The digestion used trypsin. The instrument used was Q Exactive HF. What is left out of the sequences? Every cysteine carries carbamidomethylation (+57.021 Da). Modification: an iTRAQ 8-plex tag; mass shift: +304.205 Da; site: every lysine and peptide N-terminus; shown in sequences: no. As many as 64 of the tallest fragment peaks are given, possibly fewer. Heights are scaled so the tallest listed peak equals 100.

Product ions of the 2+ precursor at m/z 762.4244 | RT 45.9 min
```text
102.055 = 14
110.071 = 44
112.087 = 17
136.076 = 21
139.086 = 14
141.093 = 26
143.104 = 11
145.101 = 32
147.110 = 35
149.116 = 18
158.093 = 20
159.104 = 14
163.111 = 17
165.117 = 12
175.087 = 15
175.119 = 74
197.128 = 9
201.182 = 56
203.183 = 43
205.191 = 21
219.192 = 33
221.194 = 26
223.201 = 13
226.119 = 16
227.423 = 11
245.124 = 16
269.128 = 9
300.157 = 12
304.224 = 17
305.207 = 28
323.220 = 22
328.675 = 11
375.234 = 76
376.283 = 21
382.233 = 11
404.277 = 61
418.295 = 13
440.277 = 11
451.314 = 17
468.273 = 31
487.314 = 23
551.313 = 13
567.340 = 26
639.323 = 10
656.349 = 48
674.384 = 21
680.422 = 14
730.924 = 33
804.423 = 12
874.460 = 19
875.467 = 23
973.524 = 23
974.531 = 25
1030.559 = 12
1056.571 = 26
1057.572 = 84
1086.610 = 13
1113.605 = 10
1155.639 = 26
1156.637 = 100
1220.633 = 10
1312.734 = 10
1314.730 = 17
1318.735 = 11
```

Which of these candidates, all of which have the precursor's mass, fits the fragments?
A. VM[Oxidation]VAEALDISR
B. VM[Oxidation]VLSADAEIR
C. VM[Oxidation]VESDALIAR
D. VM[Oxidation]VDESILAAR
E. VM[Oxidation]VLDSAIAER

Result: A, VM[Oxidation]VAEALDISR. b and y ions with a match: 7 for A, 5 for B, 5 for C, 5 for D and 5 for E.

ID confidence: high
Fragment assignments: 102.06 (immonium E); 112.09 (immonium R-NH3); 158.09 (y1-NH3); 175.12 (y1); 245.12 (y2-NH3); 300.16 (internal VAE); 375.23 (y3); 376.28 (a1); 404.28 (b1); 487.31 (b2-CH4SO); 551.31 (b2); 674.38 (y6); 874.46 (y8); 973.52 (y9); 974.53 (y9 M+1); 1056.57 (y10-CH4SO)